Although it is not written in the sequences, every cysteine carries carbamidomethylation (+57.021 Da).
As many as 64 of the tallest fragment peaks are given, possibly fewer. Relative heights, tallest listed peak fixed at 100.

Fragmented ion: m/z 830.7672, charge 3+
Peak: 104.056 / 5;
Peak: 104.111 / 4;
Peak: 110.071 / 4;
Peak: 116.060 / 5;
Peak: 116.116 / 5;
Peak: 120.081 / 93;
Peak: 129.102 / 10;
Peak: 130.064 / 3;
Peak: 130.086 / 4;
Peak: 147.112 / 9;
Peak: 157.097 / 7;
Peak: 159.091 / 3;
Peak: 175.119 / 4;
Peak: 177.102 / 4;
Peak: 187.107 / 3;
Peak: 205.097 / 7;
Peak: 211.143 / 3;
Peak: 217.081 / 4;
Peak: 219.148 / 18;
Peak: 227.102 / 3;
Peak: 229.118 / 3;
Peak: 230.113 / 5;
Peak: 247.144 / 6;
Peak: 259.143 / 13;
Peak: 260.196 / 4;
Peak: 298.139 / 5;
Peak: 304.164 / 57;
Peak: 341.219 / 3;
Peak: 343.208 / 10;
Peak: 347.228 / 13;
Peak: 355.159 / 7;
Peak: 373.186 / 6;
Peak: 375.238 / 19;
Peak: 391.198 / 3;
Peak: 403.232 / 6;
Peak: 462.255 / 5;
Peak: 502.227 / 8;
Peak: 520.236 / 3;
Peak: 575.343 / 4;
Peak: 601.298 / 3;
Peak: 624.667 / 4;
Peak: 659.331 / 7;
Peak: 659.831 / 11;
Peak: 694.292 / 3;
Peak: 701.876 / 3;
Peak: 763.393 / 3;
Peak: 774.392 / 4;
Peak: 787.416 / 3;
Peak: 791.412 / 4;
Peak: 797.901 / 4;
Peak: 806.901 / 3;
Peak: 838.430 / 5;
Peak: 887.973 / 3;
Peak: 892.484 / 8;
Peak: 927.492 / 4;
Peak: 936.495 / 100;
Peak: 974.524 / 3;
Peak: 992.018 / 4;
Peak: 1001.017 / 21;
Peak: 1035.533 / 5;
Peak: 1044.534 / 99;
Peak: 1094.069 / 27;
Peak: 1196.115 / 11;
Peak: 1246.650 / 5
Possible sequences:
1. VGFVSEPVCLRPSATVSEIDSLK (very high)
Molecular formula: C109H180N28O36S; Theoretical neutral mass: 2489.2836 Da; Explained intensity: 80%; Backbone bonds with an ion: 16 of 22; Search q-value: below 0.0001; Organism: Marchantia polymorpha; Neutral mass: 2489.280 Da; Order not shown by the fragments: C9-L10, P12-V16, S17-E18
Peak identities: y17^2 936.495 | y19^2 1044.534 | immonium F 120.081 | b3 304.164 | y20^2 1094.069 | y18^2 1001.017 | a4 375.238 | int(FV-CO) 219.148 | y3 347.228 | y22^2 1196.115 | a2 129.102 | y1 147.112 | b2 157.097 | int(GF) 205.097 | b4 403.232 | int(FV) 247.144 | y4 462.255 | y19-H2O^2 1035.533 | y12 1246.650 | y15^2 838.430 | y17-H2O^2 927.492 | y18-H2O^2 992.018 | int(GF-CO) 177.102 | y1-NH3 130.086 | int(SE) 217.081 | y5 575.343 | y2 260.196 | y7-NH3 774.392 | y7 791.412 | int(GFVS) 391.198 | int(EP) 227.102 | int(VS) 187.107 | y13^2 701.876 | int(ID) 229.118 | b6-H2O 601.298 | y16^2 887.973

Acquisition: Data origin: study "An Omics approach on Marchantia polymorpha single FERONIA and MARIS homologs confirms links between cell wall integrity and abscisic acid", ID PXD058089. The sample under study is from Marchantia polymorpha. Sample conditions: run type: fraction series; material: thallus with rhizoids; pooled conditions: Tak-1, Tak-2, Mpfer-1, Mpmri-1; extract: strong cation exchange fractionation; fraction: SCX fraction 8. Proteolysis: trypsin. Measured on Q Exactive Plus (HCD).